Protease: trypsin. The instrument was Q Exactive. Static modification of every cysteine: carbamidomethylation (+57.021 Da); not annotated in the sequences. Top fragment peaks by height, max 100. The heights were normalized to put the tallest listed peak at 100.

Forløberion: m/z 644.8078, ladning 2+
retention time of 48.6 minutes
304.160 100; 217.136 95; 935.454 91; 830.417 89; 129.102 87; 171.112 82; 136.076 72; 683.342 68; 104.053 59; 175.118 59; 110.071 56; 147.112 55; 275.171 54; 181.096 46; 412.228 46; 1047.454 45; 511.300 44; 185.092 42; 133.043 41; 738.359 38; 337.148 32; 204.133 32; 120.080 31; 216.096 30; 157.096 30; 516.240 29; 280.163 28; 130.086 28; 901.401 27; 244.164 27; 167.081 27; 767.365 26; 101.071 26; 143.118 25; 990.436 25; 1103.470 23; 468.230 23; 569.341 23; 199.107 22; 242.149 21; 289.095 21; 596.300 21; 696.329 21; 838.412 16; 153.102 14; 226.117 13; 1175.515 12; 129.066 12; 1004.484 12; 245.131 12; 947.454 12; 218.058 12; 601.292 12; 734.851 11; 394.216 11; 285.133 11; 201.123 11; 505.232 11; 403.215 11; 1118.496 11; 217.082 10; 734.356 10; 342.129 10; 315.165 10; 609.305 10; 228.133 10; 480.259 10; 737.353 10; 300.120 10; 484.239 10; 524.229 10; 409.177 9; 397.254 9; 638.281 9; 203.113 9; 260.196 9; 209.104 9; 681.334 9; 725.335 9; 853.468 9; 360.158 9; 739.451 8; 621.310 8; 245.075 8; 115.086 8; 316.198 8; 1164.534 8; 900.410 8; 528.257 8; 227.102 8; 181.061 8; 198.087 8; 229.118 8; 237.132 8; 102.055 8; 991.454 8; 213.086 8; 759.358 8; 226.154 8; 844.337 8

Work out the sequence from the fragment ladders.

A neutral mass of 1287.601 Da follows from the precursor at m/z 644.8078 with charge 2+.

From a start of water plus a proton (19.018), the y ions read from the C-terminal end:
y1 147.112: +128.094 = K
y2 204.133: +57.021 = G
y3 275.171: +71.038 = A
y4 412.228: +137.057 = H
y5 511.300: +99.072 = V
y7 683.342: +172.042 = a mass that would fit D + G
y8 830.417: +147.075 = F
y9 990.436: +160.019 = C(+57.02)
y10 1047.454: +57.018 = G
y11 1118.496: +71.042 = A
y12 1175.515: +57.019 = G
From the end of the y ladder to the whole peptide (MH+): 113.09 = L/I

b series read N-terminus first; origin at a proton (1.007):
b2 171.112: +170.105 = a mass that would fit A + V, or G + L/I
b3 242.149: +71.037 = A

The steps fix LGAGCF{172.042}VHAGK, where a mass stands for residues that they leave open. Any L could be I.

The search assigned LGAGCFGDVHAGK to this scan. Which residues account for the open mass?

Gap 172.042 -> GD (172.048)
The peptide's calculated mass is 1287.603 Da.

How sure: 0.99
Peak labels:
110.071  imm H
120.080  imm F
129.102  y1-H2O+
130.086  y1-NH3+
133.043  imm C(cam)
143.118  a2+
147.112  y1+
153.102  b2-H2O+
171.112  b2+
204.133  y2+
242.149  b3+
275.171  y3+
289.095  int(AGC)
394.216  y4-H2O+
412.228  y4+
511.300  y5+
524.229  y10++
609.305  y6-NH3+
683.342  y7+
830.417  y8+
990.436  y9+
1047.454  y10+
1118.496  y11+
1175.515  y12+